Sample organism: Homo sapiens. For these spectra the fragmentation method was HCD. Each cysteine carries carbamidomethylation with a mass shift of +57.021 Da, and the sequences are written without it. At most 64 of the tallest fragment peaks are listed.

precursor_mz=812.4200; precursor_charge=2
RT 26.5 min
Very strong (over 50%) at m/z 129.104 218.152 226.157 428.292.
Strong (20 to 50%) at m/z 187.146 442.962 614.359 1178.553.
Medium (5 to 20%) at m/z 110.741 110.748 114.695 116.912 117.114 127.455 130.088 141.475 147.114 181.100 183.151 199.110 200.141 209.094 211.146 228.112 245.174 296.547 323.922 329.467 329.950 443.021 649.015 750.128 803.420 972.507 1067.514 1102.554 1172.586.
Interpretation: EPPKAETQEGEPIAK 99%
Modifications: none
Elemental formula: C70H114N18O26
Calculated mass: 1622.8152 Da
Error: +6.3 ppm
Matched intensity: 64%
Backbone bonds with an ion: 7 of 14
Protein's organism: Homo sapiens
Measured neutral mass: 1622.825 Da
Residues the ladder does not order: E1-K4, A5-E6, T7-E9, P12-I13
Labelled peaks: y1-H2O at 129.104, y1-NH3 at 130.088, y1 at 147.114, int(PI-CO) at 183.151, a2 at 199.110, y2-H2O at 200.141, b2-H2O at 209.094, int(PI) at 211.146, y2 at 218.152, int(PK) at 226.157, y4 at 428.292, y6 at 614.359, precursor-H2O++ at 803.420, y9 at 972.507, b10 at 1067.514, y11 at 1172.586, b11-H2O at 1178.553